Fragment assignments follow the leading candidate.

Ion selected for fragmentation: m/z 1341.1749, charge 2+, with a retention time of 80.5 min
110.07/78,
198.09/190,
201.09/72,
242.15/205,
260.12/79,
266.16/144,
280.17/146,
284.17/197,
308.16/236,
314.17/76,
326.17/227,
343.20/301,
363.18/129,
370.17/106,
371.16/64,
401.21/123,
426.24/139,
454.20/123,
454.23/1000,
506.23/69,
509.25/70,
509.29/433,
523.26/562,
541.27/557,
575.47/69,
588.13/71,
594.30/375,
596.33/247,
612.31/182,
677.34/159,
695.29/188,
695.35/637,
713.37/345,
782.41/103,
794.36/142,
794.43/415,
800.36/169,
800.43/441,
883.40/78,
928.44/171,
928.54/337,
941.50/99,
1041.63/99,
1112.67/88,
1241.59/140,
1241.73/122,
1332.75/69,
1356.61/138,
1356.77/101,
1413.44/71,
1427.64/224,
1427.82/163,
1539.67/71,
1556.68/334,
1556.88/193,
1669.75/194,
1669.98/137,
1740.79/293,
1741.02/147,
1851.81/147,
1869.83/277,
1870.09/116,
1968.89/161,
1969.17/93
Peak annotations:
- 110.07: H immonium
- 266.16: y2-H2O
- 284.17: y2
- 308.16: b3-H2O
- 314.17: int(EAI)
- 326.17: b3
- 363.18: int(PQH)
- 401.21: int(ATVE)
- 426.24: a4
- 454.23: b4
- 509.29: y4
- 523.26: b5-H2O
- 541.27: b5
- 594.30: b6-H2O
- 596.33: y5
- 612.31: b6
- 695.35: b7-H2O
- 713.37: b7
- 782.41: y7-H2O
- 941.50: b18^2+
Putative peptide: (-17.03)-QTLQSATVEAIEADEAIKGFSPQHK 60%
Neutral mass: 2680.335 Da

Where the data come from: The sample was taken from Homo sapiens. Experimental condition: clinical group: histologically normal; time: adult; material: frontal cortex; extract: basic reversed-phase peptide fractionation; method: basic reversed-phase fractionation, LTQ Orbitrap Elite; fraction: 19. Enzymatic digestion was performed using trypsin. Fragmentation was carried out by HCD.